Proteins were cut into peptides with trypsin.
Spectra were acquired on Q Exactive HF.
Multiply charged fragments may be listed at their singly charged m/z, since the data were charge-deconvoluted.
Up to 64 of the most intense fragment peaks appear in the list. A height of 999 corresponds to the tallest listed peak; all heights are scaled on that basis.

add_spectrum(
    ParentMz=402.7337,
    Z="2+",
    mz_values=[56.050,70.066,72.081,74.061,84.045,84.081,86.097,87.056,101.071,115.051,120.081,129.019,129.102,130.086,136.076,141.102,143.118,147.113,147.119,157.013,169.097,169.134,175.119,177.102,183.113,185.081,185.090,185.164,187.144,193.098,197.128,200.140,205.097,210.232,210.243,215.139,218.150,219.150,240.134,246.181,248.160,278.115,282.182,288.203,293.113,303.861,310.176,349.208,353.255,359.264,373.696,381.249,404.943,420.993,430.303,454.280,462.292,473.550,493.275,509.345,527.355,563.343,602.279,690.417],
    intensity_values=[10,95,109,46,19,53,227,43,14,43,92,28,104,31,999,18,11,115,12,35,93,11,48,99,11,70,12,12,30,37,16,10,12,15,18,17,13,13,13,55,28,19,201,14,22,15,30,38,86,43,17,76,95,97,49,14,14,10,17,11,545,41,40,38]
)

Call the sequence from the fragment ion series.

Neutral precursor mass: 803.453 Da, from m/z 402.7337 at charge 2+.

The y ladder begins at 19.018 (water plus a proton) and is read from the C-terminus:
y1 147.113: +128.095 = K
y2 246.181: +99.068 = V
y3 359.264: +113.083 = L/I
y4 430.303: +71.039 = A
y5 527.355: +97.052 = P
y6 690.417: +163.062 = Y
Step from the last y ion to MH+: 114.04 = maybe N, or G + G

b series read N-terminus first; origin at a proton (1.007):
b 115.051: +114.044 = maybe N, or G + G
b 278.115: +163.064 = Y

Putting the steps together: {114.044}YPALVK. This is not a full sequence. L stands for leucine or isoleucine, which have the same mass.

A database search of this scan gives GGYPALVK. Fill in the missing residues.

114.044: GG, 114.043 by calculation
Peptide mass: 803.454 Da (calculated).

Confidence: 0.99
Assigned peaks: 147.113 (y1 +K), 246.181 (y2 +V), 359.264 (y3 +L), 430.303 (y4 +A), 527.355 (y5 +P), 690.417 (y6 +Y), 115.051 (b2 +GG), 278.115 (b3 +Y), 129.102 (y1-H2O), 130.086 (y1-NH3), 87.056 (a2), 141.102 (PA-CO internal), 169.097 (PA internal), 282.182 (PAL internal), 381.249 (PALV internal), 70.066 (imm P), 72.081 (imm V), 84.081 (imm K-NH3), 86.097 (imm L/I), 136.076 (imm Y)